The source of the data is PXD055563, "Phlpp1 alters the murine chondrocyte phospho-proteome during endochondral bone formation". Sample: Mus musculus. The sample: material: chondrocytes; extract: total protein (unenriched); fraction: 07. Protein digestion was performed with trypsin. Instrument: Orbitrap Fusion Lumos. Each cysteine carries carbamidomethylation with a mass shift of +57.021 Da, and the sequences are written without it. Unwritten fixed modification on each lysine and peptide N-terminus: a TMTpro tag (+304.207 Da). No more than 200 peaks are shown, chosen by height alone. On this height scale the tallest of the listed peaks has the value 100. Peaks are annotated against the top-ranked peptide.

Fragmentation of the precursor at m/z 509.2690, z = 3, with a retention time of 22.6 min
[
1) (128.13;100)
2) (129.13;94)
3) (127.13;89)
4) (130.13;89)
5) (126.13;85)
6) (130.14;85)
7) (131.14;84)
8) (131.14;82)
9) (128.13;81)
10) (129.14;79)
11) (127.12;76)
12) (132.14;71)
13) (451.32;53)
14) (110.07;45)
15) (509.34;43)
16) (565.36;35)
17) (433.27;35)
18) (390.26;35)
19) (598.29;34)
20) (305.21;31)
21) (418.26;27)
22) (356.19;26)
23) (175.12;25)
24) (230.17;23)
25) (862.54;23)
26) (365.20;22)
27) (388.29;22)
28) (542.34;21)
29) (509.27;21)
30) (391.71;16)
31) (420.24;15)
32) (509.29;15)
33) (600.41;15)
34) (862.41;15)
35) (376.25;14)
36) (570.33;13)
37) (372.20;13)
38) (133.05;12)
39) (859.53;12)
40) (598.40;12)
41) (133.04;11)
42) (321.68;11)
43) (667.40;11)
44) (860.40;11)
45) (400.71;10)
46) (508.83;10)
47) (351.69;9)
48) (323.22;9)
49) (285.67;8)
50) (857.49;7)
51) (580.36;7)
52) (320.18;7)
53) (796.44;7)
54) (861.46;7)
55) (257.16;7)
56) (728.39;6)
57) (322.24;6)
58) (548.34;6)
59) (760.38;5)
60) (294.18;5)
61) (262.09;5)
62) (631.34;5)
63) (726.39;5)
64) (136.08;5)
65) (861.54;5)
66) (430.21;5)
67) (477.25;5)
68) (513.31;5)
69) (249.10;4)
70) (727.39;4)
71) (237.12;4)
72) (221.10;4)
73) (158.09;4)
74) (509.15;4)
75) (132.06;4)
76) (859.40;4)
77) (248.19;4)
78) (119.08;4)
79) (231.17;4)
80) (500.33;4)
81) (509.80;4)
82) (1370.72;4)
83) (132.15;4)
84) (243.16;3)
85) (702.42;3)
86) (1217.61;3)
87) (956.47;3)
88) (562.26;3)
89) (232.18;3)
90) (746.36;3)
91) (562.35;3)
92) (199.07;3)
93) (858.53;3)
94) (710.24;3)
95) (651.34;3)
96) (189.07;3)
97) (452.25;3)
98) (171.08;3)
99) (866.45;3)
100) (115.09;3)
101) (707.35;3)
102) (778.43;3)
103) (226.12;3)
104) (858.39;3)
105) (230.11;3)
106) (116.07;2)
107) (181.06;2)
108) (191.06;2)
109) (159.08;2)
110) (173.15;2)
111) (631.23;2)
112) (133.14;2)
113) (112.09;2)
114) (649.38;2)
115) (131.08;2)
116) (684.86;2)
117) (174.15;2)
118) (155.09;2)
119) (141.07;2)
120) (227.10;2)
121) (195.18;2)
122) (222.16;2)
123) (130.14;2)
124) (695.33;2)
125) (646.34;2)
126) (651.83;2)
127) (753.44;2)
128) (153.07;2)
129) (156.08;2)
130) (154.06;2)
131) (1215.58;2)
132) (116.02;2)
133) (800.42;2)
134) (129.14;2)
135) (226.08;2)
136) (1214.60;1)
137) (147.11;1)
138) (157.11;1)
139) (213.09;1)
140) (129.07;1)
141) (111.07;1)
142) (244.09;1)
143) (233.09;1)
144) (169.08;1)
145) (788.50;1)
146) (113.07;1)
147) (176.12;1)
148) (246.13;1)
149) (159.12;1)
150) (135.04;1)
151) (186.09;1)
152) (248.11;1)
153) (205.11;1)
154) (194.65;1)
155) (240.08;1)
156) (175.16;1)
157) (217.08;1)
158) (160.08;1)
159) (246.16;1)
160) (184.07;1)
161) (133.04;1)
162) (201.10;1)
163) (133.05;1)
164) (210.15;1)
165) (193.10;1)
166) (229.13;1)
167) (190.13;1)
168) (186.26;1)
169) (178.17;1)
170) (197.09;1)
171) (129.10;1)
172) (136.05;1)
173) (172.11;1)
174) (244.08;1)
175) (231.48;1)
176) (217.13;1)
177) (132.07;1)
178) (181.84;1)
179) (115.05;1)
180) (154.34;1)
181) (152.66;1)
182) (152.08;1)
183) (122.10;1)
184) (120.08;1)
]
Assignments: 451.32 = y1, 580.36 = y2, 667.40 = y3, 796.44 = y4, 956.47 = y5, 433.27 = b1, 570.33 = b2, 285.67 = b2^2+, 859.40 = b4, 430.21 = b4^2+, 562.35 = y2-H2O, 649.38 = y3-H2O, 778.43 = y4-H2O, 542.34 = a2, 509.27 = precursor^3+, 110.07 = Imm-H, 133.04 = Imm-C(cam), 305.21 = tag ion, 126.13 = tag reporter, 127.12 = tag reporter, 127.13 = tag reporter, 128.13 = tag reporter, 128.13 = tag reporter, 129.13 = tag reporter, 129.14 = tag reporter, 129.14 = tag reporter, 130.13 = tag reporter, 130.14 = tag reporter, 130.14 = tag reporter, 131.14 = tag reporter, 131.14 = tag reporter, 132.14 = tag reporter, 132.15 = tag reporter, 133.14 = tag reporter, 111.07 = Imm-H isotope
Top candidate: QHCESEK
How sure: 0.99
Modifications: only the fixed ones
Matched intensity: 62%
Backbone bonds with an ion: 6 of 6
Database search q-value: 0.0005
Species: Mus musculus